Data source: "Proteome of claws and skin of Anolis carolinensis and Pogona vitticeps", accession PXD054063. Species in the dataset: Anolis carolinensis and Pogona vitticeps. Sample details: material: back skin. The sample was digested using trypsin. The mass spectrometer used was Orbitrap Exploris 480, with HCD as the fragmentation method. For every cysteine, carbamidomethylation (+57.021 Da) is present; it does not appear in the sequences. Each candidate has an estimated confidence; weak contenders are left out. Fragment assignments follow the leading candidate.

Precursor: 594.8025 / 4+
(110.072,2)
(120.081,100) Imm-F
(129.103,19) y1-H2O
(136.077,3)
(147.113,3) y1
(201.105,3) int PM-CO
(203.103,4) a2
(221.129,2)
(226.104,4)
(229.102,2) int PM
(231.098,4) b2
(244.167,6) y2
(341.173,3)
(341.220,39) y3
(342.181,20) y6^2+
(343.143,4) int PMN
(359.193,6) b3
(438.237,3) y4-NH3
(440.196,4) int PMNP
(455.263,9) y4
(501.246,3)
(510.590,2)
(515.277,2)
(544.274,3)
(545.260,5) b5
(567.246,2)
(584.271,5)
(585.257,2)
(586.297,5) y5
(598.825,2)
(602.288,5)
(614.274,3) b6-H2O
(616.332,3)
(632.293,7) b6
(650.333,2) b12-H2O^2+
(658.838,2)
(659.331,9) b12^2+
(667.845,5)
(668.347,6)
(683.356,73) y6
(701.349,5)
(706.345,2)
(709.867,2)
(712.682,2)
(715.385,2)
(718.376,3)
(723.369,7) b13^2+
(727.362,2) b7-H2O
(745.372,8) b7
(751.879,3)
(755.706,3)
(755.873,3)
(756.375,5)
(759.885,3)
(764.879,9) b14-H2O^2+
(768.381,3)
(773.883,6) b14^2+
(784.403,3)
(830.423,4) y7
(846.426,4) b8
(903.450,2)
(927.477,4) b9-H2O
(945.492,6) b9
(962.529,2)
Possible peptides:
#1 TEKGESLTVKEDQTFPMNPPK - very high, 99%
Modified residues: none
Molecular formula: C103H166N26O36S
Calculated monoisotopic mass: 2375.1679 Da
Error: +5.5 ppm
Share of listed intensity explained: 79%
Backbone bonds with an ion: 16 of 20
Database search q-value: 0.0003
Protein match: Myosin-4-like (LOC110075058, A0ABM5FMB9)
Order taken from the database: T1-E2, G4-E5, K10-D12